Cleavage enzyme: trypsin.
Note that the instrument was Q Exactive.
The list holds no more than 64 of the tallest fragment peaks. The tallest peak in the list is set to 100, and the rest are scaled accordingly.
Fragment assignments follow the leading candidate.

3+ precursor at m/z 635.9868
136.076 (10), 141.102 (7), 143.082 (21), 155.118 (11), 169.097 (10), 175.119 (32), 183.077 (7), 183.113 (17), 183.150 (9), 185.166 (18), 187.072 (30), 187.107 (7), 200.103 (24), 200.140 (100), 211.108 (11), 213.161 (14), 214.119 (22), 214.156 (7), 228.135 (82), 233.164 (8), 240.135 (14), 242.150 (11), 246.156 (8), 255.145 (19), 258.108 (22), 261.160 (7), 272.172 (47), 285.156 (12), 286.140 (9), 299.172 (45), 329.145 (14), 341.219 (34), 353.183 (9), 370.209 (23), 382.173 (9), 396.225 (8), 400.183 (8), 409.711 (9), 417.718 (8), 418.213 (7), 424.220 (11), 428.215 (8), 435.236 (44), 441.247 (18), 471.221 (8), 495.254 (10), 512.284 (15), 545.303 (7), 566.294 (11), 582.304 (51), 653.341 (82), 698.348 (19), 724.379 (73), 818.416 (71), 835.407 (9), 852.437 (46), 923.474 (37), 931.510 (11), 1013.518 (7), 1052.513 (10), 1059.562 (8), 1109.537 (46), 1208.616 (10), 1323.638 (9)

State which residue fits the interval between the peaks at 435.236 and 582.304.
With a residue mass of 147.068, phenylalanine (F) matches the gap of 147.068.

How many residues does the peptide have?
Number of residues: 19.

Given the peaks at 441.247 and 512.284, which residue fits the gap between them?
The match is alanine (A): gap 71.037, residue mass 71.037.

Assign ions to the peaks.
136.076 imm Y
143.082 internal-AA
175.119 y(1)+
187.072 internal-AD
200.103 internal-AQ
200.140 a(2)+
211.108 b(2)-NH3+
214.119 internal-AAA
228.135 b(2)+
255.145 y(2)-NH3+
258.108 internal-AAD
272.172 y(2)+
285.156 internal-AAAA
286.140 internal-ADV
299.172 b(3)+
329.145 internal-EAQ
353.183 b(4)-NH3+
370.209 b(4)+
400.183 internal-EAQA
418.213 y(3)-NH3+
424.220 b(5)-NH3+
435.236 y(3)+
441.247 b(5)+
495.254 b(6)-NH3+
512.284 b(6)+
566.294 b(7)-NH3+
582.304 y(4)+
653.341 y(5)+
698.348 b(8)+
724.379 y(6)+
835.407 y(7)-NH3+
852.437 y(7)+
923.474 y(8)+
1052.513 y(9)+
1109.537 y(10)+
1208.616 y(11)+
1323.638 y(12)+

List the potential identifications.
NLAAAAADVGEAQAAFYPR 99%

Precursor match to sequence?
The error is +0.3 ppm, given a calculated m/z of 635.9866.

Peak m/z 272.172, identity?
mz=272.172; ion=y(2)+; description=the last 2 residues (PR), charge 1+

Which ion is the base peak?
Assignment for m/z 200.140: a(2)+, i.e. the first 2 residues (NL), charge 1+, minus CO.